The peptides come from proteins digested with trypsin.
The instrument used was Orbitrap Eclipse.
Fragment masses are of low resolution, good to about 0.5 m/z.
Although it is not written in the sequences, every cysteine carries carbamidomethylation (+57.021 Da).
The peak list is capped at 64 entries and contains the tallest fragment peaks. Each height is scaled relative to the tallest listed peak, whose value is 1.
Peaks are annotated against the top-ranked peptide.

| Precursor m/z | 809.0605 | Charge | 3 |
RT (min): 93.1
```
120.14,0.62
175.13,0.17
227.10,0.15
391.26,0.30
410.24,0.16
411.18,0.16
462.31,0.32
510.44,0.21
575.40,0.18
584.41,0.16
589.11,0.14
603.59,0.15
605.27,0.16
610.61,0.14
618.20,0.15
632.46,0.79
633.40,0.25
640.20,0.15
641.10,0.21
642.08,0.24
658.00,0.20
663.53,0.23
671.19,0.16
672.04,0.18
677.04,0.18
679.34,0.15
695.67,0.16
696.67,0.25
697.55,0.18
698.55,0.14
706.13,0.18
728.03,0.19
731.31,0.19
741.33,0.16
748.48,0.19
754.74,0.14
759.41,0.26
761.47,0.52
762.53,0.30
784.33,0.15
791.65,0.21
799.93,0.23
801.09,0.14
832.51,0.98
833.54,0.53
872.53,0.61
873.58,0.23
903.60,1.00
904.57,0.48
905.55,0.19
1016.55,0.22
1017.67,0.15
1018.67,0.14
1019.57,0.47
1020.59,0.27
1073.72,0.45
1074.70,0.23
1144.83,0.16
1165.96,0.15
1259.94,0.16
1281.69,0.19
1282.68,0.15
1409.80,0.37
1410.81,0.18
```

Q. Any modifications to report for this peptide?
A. No reportable modification.

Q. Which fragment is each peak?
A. F immonium = 120.14; y1 = 175.13; y3 = 391.26; y4 = 462.31; b9^2 = 510.44; y5 = 575.40; y6 = 632.46; y6 isotope = 633.40; b12^2 = 677.04; b7-H2O = 741.33; b7 = 759.41; y7 = 761.47; y7 isotope = 762.53; y8 = 832.51; y8 isotope = 833.54; b8 = 872.53; b8 isotope = 873.58; y9 = 903.60; y9 isotope = 904.57; y10 = 1016.55; y10 isotope = 1017.67; b9 = 1019.57; b9 isotope = 1020.59; y11 = 1073.72; y11 isotope = 1074.70; y12 = 1144.83; b11 = 1281.69; b11 isotope = 1282.68; b13 = 1409.80; b13 isotope = 1410.81

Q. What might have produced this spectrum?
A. ERDAEASLFFDAGLAAEGLASER
Estimated probability: 0.99

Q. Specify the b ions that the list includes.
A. b7, b8, b9, b11, b12 and b13.